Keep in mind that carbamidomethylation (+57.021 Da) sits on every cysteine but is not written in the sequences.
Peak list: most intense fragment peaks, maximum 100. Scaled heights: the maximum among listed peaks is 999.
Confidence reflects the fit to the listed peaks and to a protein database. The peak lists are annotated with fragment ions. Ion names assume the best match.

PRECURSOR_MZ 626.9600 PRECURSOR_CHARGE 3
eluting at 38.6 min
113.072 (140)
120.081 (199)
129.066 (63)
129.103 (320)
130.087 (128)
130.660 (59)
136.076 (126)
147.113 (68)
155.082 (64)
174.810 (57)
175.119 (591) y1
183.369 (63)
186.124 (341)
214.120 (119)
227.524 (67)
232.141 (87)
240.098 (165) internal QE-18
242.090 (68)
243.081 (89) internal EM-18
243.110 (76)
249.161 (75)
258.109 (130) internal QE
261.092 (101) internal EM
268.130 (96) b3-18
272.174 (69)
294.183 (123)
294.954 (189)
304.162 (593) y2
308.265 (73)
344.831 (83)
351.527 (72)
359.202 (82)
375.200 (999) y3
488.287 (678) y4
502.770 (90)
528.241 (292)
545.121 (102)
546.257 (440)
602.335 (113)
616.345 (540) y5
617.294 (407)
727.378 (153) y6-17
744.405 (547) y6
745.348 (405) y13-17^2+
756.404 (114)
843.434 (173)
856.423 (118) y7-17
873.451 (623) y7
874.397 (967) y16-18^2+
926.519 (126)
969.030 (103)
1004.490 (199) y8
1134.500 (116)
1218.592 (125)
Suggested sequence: (+42.01)-ATASSSAQEMEQQLAER, 90%
Mods: acetylation on the N-terminus
Elemental formula: C74H123N23O32S
Calculated monoisotopic mass: 1877.8425 Da
Precursor mass error: +8.3 ppm
Taxon: Homo sapiens

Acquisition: The sample was taken from Homo sapiens. Proteolytic enzyme: trypsin. Which fragmentation method? HCD.